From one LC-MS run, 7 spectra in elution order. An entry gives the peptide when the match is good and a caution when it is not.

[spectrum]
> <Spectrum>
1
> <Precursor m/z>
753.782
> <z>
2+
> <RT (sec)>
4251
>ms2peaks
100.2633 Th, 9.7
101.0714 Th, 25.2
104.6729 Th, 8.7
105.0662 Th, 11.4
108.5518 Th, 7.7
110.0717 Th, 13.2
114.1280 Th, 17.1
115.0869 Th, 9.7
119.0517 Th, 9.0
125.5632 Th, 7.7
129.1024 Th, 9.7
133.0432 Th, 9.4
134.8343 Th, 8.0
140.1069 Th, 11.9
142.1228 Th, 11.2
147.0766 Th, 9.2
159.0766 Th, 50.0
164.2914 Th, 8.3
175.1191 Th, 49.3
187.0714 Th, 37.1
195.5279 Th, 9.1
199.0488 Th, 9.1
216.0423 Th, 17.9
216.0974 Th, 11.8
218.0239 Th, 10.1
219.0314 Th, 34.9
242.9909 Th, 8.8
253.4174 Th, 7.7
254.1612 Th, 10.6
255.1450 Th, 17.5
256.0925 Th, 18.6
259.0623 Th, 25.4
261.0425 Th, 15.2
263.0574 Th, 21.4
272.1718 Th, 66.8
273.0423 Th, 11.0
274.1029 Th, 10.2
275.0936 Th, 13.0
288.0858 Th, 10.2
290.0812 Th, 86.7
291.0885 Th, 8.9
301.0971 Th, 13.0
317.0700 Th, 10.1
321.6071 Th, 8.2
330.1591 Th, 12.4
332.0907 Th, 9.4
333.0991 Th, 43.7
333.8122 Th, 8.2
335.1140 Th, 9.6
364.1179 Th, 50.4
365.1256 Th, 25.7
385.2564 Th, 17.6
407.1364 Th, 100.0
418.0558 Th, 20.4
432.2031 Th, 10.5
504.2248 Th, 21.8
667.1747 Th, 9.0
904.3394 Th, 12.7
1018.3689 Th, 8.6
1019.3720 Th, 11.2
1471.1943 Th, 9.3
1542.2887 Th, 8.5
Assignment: DASSQDC(cam)Y(ph)DIPR
Reliability: 95%
Mods: carbamidomethylation on C7 and phosphorylation on Y8 | Protein's organism: Mus musculus | Residues the ladder does not order: D1-A2, S4-Q5, D6-D9
Annotated peaks: 101.07: imm. Q, 133.04: imm. C(cam), 159.08: a2, 175.12: y1, 187.07: b2, 216.04: imm. Y(ph), 254.16: y2-H2O, 255.15: y2-NH3, 256.09: b3-H2O, 272.17: y2, 274.10: b3, 385.26: y3, 1018.37: y7

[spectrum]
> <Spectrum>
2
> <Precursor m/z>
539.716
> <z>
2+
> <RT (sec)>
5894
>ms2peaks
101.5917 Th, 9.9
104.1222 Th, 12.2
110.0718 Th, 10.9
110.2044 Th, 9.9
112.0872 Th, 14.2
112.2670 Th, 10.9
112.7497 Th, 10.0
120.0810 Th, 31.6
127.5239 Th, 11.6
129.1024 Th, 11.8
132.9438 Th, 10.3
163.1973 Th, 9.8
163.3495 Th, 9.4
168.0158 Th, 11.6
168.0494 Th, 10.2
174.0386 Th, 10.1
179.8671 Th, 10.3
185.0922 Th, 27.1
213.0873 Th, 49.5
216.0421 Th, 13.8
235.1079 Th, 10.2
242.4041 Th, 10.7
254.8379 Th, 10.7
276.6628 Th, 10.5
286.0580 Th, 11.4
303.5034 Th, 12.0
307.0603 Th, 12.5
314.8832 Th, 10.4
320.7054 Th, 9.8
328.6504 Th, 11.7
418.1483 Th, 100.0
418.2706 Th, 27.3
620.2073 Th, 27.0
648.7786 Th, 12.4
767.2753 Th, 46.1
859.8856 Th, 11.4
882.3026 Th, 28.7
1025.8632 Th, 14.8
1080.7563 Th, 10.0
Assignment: VPDFSDY(ph)R
Reliability: 99%
Mods: phosphorylation on Y7 | Protein's organism: Mus musculus | Residues the ladder does not order: V1-P2, S5-D6, Y7-R8
Annotated peaks: 112.09: imm. R-NH3, 120.08: imm. F, 216.04: imm. Y(ph), 418.15: y2, 620.21: y4, 767.28: y5, 882.30: y6

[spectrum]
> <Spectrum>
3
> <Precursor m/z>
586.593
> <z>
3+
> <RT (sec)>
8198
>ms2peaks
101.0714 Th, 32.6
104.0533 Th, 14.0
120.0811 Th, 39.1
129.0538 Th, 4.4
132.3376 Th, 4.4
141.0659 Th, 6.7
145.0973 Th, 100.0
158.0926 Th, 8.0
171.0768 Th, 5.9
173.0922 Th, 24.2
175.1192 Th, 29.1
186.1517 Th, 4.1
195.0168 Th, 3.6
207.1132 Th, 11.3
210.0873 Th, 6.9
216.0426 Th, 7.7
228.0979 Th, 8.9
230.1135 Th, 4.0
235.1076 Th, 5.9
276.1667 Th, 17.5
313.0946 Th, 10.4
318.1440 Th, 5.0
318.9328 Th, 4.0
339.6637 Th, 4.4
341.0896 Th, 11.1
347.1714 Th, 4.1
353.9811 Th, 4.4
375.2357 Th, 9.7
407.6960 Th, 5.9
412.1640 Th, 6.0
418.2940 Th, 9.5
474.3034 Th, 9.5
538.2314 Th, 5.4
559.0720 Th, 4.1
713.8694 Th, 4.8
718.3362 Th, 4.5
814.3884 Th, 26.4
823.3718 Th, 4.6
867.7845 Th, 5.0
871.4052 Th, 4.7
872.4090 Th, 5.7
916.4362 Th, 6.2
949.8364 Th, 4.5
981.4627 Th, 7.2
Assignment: TAGTSFMM(ox)TPY(ph)VVTR
Reliability: 55%
Next best: TAGTSFM(ox)MTPY(ph)VVTR, probability 40%
Too few site-determining ions to place the modification firmly.
Annotated peaks, assuming the first: 104.05: imm. M, 120.08: imm. F, 145.10: a2, 158.09: y1-NH3, 173.09: b2, 175.12: y1, 207.11: internal SF-CO, 216.04: imm. Y(ph), 230.11: b3, 235.11: internal SF, 276.17: y2, 313.09: internal PY(ph)-CO, 341.09: internal PY(ph), 375.24: y3, 407.70: y6^2, 474.30: y4, 814.39: y6

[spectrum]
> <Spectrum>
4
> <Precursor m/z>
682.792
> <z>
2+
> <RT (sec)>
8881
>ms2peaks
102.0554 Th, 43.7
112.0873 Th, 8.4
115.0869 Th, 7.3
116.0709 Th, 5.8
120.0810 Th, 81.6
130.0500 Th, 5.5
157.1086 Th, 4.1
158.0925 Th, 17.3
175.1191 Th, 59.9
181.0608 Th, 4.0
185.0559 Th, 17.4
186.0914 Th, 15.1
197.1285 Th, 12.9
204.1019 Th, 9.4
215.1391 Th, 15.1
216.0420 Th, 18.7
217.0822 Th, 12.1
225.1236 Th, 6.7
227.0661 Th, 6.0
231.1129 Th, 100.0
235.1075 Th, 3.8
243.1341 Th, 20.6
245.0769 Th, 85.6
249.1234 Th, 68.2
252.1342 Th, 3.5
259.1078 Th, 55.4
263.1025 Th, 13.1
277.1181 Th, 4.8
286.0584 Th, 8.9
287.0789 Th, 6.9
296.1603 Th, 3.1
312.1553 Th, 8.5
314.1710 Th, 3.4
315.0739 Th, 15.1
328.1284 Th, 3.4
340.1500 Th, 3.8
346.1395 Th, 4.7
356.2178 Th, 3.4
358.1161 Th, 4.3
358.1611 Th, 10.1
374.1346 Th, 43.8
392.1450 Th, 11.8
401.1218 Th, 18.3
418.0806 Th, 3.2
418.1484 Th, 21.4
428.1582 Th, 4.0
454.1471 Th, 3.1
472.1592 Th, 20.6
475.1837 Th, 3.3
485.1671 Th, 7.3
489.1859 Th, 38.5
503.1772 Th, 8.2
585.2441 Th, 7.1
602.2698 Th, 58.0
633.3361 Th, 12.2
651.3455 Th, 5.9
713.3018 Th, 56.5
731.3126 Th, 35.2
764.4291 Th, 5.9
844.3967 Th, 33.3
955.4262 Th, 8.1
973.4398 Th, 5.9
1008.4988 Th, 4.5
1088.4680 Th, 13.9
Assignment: EFDEIELAY(ph)R
Reliability: 99%
Mods: phosphorylation on Y9 | Protein's organism: Mus musculus | Residues the ladder does not order: E1-F2
Annotated peaks: 102.06: a1, 112.09: imm. R-NH3, 120.08: imm. F, 157.11: y1-H2O, 158.09: y1-NH3, 175.12: y1, 215.14: internal EI-CO, 216.04: imm. Y(ph), 217.08: internal DE-CO, 225.12: internal EI-H2O, 227.07: internal DE-H2O, 235.11: internal FD-CO, 243.13: internal EI, 245.08: internal DE, 249.12: a2, 259.11: b2-H2O, 263.10: internal FD, 277.12: b2, 287.08: internal AY(ph)-CO, 296.16: internal ELA-H2O, 314.17: internal ELA, 315.07: internal AY(ph), 340.15: internal DEI-H2O, 356.22: internal IEL, 358.16: internal DEI, 374.13: b3-H2O, 392.15: b3, 401.12: y2-NH3, 418.15: y2, 428.16: internal LAY(ph), 472.16: y3-NH3, 489.19: y3, 503.18: b4-H2O, 585.24: y4-NH3, 602.27: y4, 713.30: y5-H2O, 731.31: y5, 844.40: y6, 955.43: y7-H2O, 973.44: y7, 1088.47: y8

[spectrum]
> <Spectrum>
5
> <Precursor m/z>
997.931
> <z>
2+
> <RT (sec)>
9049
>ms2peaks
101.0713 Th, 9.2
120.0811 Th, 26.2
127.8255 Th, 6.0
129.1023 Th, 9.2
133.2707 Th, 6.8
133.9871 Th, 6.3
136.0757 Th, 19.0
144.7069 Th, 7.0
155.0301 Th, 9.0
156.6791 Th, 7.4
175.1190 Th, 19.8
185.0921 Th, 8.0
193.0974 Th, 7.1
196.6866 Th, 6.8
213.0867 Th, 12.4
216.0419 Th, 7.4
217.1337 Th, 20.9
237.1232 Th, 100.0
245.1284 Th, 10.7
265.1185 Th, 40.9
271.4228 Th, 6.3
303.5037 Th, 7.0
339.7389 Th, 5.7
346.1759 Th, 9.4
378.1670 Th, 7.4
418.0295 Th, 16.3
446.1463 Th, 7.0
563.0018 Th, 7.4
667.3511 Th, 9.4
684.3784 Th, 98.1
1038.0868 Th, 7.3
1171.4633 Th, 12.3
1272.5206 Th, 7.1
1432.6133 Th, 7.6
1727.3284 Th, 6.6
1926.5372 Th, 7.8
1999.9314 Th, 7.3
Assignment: TYVDPFTY(ph)EDPNQAVR
Reliability: 90%
Mods: phosphorylation on Y8 | Protein's organism: Mus musculus | Residues the ladder does not order: T1-Y2, V3-F6, T7-D10, P11-V15
Annotated peaks: 101.07: imm. Q, 120.08: imm. F, 136.08: imm. Y, 175.12: y1, 185.09: internal DP-CO, 213.09: internal DP, 216.04: imm. Y(ph), 217.13: internal PF-CO, 237.12: a2, 245.13: internal PF, 265.12: b2, 346.18: b3-H2O, 378.17: internal YVD, 667.35: y6-NH3, 684.38: y6, 1272.52: y10

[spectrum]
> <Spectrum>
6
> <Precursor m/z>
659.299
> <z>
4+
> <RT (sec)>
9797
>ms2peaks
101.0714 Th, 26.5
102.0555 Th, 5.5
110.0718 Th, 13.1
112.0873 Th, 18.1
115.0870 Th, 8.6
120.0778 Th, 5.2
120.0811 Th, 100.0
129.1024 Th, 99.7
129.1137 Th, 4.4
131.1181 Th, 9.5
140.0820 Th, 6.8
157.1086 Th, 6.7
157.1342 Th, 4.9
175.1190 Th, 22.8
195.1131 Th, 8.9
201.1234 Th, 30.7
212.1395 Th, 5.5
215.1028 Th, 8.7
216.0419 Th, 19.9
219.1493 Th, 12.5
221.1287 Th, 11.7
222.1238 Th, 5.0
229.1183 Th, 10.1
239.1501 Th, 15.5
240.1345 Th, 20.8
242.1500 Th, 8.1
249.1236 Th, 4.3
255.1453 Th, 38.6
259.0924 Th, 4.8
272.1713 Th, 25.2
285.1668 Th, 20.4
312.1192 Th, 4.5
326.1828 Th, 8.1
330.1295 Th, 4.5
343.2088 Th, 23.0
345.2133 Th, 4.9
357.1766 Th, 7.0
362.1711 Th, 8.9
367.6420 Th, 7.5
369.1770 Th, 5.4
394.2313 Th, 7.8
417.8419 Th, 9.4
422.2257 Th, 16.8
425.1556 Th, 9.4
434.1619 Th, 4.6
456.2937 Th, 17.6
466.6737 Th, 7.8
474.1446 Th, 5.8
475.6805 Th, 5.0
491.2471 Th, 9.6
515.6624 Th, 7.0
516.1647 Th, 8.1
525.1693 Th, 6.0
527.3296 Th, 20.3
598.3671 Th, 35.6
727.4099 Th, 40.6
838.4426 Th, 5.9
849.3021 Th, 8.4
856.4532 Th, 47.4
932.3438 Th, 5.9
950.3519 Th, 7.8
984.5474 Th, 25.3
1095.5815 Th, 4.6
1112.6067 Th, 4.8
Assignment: RQHS(ph)Y(ph)DTFVDLQKEEAALAPR
Reliability: 98%
Mods: phosphorylation on S4 and phosphorylation on Y5 | Protein's organism: Mus musculus | Residues the ladder does not order: R1-Q2, S4-D6, T7-L11
Annotated peaks: 101.07: imm. Q, 102.06: imm. E, 110.07: imm. H, 112.09: imm. R-NH3, 120.08: imm. F, 129.11: a1, 157.11: y1-H2O, 175.12: y1, 201.12: internal DL-CO, 215.10: internal VD, 216.04: imm. Y(ph), 221.13: internal TF-CO, 229.12: internal DL, 242.15: internal LQ, 249.12: internal TF, 255.15: y2-NH3, 259.09: internal EE, 272.17: y2, 285.17: b2, 312.12: internal EEA-H2O, 326.18: y3-NH3, 330.13: internal EEA, 343.21: y3, 357.18: internal DLQ, 362.17: internal FVD, 367.64: b5-H3PO4^2, 394.23: a3, 422.23: b3, 425.16: b6-H3PO4^2, 456.29: y4, 474.14: b6^2, 475.68: b7-H3PO4^2, 491.25: b4-H3PO4, 515.66: b7-H2O^2, 516.16: b7-H2O^2 isotope, 527.33: y5, 598.37: y6, 727.41: y7, 838.44: y8-H2O, 849.30: b6-H3PO4, 856.45: y8, 950.35: b7-H3PO4, 984.55: y9, 1095.58: y10-NH3, 1112.61: y10

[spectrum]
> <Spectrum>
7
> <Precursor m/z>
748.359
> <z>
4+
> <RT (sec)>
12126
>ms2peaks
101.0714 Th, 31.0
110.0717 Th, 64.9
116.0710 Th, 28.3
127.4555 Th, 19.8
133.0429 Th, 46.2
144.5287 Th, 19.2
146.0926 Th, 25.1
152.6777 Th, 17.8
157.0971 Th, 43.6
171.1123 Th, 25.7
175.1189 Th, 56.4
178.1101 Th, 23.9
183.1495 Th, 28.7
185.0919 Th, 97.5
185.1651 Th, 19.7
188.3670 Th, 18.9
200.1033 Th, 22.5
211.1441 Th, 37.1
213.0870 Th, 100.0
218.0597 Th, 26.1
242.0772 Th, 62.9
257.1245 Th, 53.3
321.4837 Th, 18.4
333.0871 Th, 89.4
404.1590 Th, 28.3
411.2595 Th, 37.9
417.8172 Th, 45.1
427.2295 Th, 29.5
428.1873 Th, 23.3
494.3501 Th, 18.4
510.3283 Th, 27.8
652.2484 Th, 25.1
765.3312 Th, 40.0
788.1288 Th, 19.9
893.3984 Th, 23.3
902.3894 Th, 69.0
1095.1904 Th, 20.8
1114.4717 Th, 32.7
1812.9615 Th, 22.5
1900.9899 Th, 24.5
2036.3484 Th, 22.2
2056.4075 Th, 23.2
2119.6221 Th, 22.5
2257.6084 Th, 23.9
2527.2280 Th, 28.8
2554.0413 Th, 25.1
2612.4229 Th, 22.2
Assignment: VAQQPLSLVGC(cam)DVLPDPSPDHLY(ph)SFR
Reliability: 90%
Mods: carbamidomethylation on C11 and phosphorylation on Y23 | Protein's organism: Mus musculus | Residues the ladder does not order: V1-A2, P5-S18, P19-D20, Y23-F25
Annotated peaks: 101.07: imm. Q, 110.07: imm. H, 133.04: imm. C(cam), 171.11: b2, 175.12: y1, 333.09: internal GC(cam)D, 411.26: internal PLSL, 427.23: b4, 510.33: internal PLSLV, 652.25: y4, 765.33: y5, 902.39: y6, 1114.47: y8

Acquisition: This sample is of Mus musculus origin. The sample: method: TMT labelled, phosphopeptide enrichment, LC-MS/MS; extract: phosphotyrosine enrichment. Peptides were produced with trypsin as the protease. The method of fragmentation was HCD.